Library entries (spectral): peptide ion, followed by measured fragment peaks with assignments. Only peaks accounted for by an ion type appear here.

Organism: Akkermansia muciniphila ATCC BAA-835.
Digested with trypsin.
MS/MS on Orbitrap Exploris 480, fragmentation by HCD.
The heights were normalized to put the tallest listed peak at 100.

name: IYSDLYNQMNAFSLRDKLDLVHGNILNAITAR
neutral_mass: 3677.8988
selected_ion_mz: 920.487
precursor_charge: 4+
Mz: [136.076,249.160,277.155,316.150,366.130,461.203,479.214,564.301,590.334,592.298,645.369,696.415,758.454,851.148,894.818,916.228,916.478,937.505,975.520,985.579,1029.879,1030.210,1042.600,1067.570,1105.917,1106.247,1134.922,1179.658,1189.273,1189.611]
rel_int: [65,91,39,14,14,8,28,12,37,10,11,12,17,8,16,10,16,17,49,10,44,100,35,17,12,34,68,26,13,37]
ion: ["imm Y","a2","b2","internal SDL","internal YSD","b4-H2O","b4","a5","y11^2","b5","y6","y13^2","y7","y23^3","y24^3","precursor-NH3^4","precursor-NH3^4 M+1","y25^3","y26^3","y9","y27^3","y27^3 M+1","y10","y28^3","y29^3","y29^3 M+1","y30^3","y11","y31^3","y31^3 M+1"]
Reliability: 0.99

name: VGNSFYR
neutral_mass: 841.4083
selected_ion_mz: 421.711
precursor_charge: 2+
Mz: [120.081,129.102,157.097,175.119,202.082,259.105,271.141,321.156,334.662,338.181,485.250,572.282,669.301,686.325,725.335,726.321,743.347]
rel_int: [4,11,12,9,2,2,3,5,2,9,11,24,6,34,4,26,100]
ion: ["imm F","a2","b2","y1","internal NS","internal GNS","b3","y2-NH3","y5-H2O^2","y2","y3","y4","y5-NH3","y5","y6-H2O","y6-NH3","y6"]
Reliability: 0.99

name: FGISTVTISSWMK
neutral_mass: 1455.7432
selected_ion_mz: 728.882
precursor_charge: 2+
Mz: [120.081,129.102,143.118,147.113,171.113,173.128,177.102,201.123,205.097,258.144,278.153,318.182,387.203,405.213,464.234,474.232,488.253,517.771,551.264,638.296,751.379,852.428,951.497,1052.544,1121.572,1139.575,1252.658,1309.681]
rel_int: [35,13,6,7,4,6,6,13,32,7,9,14,9,9,14,6,5,5,18,42,24,90,47,47,8,100,6,13]
ion: ["imm F","y1-H2O","internal GI-CO","y1","internal GI","internal IS-CO","a2","internal IS","b2","internal GIS","y2","b3","b4-H2O","b4","y3","internal ISSW","b5-H2O","y9-H2O^2","y4","y5","y6","y7","y8","y9","y10-H2O","y10","y11","y12"]
Reliability: 0.99

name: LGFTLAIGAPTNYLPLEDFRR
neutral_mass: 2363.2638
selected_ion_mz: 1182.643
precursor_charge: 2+
Mz: [120.081,175.119,401.220,419.229,478.288,532.312,585.341,593.315,603.350,760.898,796.416,824.926,825.429,826.483,844.500,881.471,915.468,916.990,932.491,973.526,1173.634,1174.134,1503.759,1520.789,1631.807,1648.848]
rel_int: [19,52,16,15,88,11,24,27,35,23,14,19,21,11,13,16,30,17,24,10,41,100,34,19,23,11]
ion: ["imm F","y1","b4-H2O","b4","y3","b5","b6-H2O","y4","b6","y12^2","y13^2","y14^2","y14^2 M+1","b9-H2O","b9","y15^2","y7-NH3","y16^2","y7","y17^2","precursor-H2O^2","precursor-NH3^2","y12-NH3","y12","y14-NH3","y14"]
Reliability: 0.99